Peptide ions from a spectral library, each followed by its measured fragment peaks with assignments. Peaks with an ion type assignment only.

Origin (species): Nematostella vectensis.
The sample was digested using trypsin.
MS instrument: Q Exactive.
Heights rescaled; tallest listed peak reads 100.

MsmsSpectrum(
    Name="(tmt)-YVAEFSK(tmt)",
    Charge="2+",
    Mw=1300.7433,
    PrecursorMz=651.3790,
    peak_mz=[120.0806, 136.0753, 230.1694, 365.2372, 376.2747, 393.2321, 492.2996, 563.3364, 610.3738, 664.3842, 692.3791, 739.4152, 810.4530, 839.4469, 909.5208, 926.4785],
    rel=[6, 6, 100, 15, 19, 46, 22, 13, 21, 4, 25, 14, 28, 10, 20, 6],
    ann=["imm F", "imm Y", "cleaved tag", "a1", "y1", "b1", "b2", "b3", "y3", "a4", "b4", "y4", "y5", "b5", "y6", "b6"]
)
ID confidence: 99%